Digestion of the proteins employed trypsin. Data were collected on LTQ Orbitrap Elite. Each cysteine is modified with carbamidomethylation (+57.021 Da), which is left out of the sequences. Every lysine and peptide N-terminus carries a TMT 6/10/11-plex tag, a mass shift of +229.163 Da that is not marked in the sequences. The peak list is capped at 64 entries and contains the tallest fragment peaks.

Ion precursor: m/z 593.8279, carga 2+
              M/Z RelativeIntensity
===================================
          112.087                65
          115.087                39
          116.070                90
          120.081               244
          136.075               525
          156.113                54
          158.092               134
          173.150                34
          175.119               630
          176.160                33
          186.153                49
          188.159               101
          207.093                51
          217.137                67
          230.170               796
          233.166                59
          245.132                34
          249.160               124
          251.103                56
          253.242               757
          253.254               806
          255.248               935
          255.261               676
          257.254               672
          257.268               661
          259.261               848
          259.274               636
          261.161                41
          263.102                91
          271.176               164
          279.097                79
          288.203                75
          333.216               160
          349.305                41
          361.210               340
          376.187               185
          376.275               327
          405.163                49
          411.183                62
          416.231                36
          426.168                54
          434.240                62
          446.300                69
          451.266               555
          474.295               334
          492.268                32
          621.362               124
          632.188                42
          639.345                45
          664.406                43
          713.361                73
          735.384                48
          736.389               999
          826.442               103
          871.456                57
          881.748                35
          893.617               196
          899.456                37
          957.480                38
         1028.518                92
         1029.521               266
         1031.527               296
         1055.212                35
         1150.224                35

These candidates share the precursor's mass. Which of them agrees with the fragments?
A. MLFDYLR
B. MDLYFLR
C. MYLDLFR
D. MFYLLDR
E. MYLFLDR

Option A: MLFDYLR. Number of matched b and y ions: 10 for A, 5 for B, 3 for C, 3 for D and 3 for E.

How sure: 99%
Fragment assignments:
mz,ion
736.389,b4
230.170,cleaved tag
175.119,y1
451.266,y3
136.075,Imm-Y
361.210,b1
474.295,b2
120.081,Imm-F
376.187,int. LFD
271.176,y2-17
333.216,a1
158.092,y1-17
621.362,b3
826.442,y6
288.203,y2
713.361,y5
446.300,a2
112.087,Imm-R-17
434.240,y3-17
871.456,a5
426.168,int. FDY
899.456,b5